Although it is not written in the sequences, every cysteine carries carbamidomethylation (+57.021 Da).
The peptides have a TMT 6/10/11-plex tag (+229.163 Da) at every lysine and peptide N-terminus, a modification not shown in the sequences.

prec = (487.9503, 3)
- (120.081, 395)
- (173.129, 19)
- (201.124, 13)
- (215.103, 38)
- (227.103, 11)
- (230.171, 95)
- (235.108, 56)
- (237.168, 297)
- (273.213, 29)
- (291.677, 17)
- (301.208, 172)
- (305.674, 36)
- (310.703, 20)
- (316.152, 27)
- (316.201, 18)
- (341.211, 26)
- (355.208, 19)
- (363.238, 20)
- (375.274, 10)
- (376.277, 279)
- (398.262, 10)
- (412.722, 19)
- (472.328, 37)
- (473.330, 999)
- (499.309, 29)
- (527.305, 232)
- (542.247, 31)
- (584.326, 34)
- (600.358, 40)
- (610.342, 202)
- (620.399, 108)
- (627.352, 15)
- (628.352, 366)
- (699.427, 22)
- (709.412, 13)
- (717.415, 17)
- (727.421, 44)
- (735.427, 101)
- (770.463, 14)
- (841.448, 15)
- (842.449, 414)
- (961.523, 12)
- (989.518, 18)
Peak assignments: 376.277 is y1, 473.330 is y2, 237.168 is y2++, 620.399 is y3, 310.703 is y3++, 735.427 is y4, 301.208 is b1, 398.262 is b2, 527.305 is b3, 628.352 is b4, 727.421 is b5, 842.449 is b6, 989.518 is b7, 717.415 is y4-H2O, 610.342 is b4-H2O, 709.412 is b5-H2O, 273.213 is a1, 499.309 is a3, 600.358 is a4, 699.427 is a5, 961.523 is a7, 173.129 is int(TV-CO), 201.124 is int(TV), 215.103 is int(VD), 227.103 is int(PE), 316.152 is int(TVD), 542.247 is int(PETVD), 120.081 is immonium F, 230.171 is cleaved tag
Potential peptides:
1. APETVDFPK - confident
Elemental formula: C62[13C]8H110N12[15N]2O19; Explained intensity: 92%; Cleavages seen: 8 of 8; Precursor neutral mass: 1460.829 Da; Cleavage: one end was not made by the enzyme; Order not shown by the fragments: none

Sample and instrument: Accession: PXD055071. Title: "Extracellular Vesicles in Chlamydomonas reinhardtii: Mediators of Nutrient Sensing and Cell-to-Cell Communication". This sample is of Chlamydomonas reinhardtii origin. Conditions of this sample: material: extracellular vesicles from culture medium. The protein sample was treated with trypsin for digestion. Note that the data were acquired on Orbitrap Fusion with HCD fragmentation.